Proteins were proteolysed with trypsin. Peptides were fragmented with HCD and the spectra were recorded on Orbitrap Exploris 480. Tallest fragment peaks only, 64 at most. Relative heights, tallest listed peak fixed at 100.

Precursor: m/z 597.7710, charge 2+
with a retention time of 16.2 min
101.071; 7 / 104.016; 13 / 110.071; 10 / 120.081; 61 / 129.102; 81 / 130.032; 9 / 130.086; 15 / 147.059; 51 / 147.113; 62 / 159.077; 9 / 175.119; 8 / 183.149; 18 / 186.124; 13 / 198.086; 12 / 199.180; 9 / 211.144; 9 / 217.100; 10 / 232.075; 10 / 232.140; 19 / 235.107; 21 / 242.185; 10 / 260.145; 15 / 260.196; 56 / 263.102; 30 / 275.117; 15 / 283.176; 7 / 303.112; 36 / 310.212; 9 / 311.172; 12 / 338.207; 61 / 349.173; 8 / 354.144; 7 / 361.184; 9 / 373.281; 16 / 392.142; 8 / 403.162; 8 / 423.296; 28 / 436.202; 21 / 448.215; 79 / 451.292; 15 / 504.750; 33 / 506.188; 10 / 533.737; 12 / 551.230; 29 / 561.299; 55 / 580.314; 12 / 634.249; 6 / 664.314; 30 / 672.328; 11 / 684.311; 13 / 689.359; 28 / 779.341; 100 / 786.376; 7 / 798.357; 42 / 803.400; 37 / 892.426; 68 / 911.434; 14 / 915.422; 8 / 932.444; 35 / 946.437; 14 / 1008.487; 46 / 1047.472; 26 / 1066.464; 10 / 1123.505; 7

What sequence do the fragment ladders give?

A neutral mass of 1193.527 Da follows from the precursor at m/z 597.7710 with charge 2+.

Reading from the C-terminal end, the y series starts at water plus a proton (19.018):
y1 175.119: +156.101 = R
y2 232.140: +57.021 = G
y3 361.184: +129.044 = E
y4 448.215: +87.031 = S
y5 561.299: +113.084 = L/I
y6 689.359: +128.060 = Q
y7 803.400: +114.041 = N
y8 932.444: +129.044 = E
y9 1047.472: +115.028 = D
Subtract the last y ion from the whole peptide (MH+): 147.06 = F

b series (read from the N-terminus; start 1.007, a proton):
b2 263.102: +262.095 = a gap that may be D + F, or M + M (this step gives no order)
b3 392.142: +129.040 = E
b4 506.188: +114.046 = N
b5 634.249: +128.061 = Q

Matched peptide: FDENQISEGR. Calculated mass: 1193.531 Da. The ladders do not distinguish L from I.

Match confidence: firm
Ion assignments:
448.22 y4
120.08 Imm-F
561.30 y5
803.40 y7
932.44 y8
263.10 b2
689.36 y6
1047.47 y9
235.11 a2
232.14 y2
672.33 y6-NH3
506.19 b4
361.18 y3
915.42 y8-NH3
392.14 b3
175.12 y1
786.38 y7-NH3
101.07 Imm-Q
634.25 b5
Likely interfering peptide: GKPLNSFGMSR (2+, m/z 597.30): b2 186.12, b3 283.18, y6 684.31, y7 798.36, y8 911.43, y9 1008.49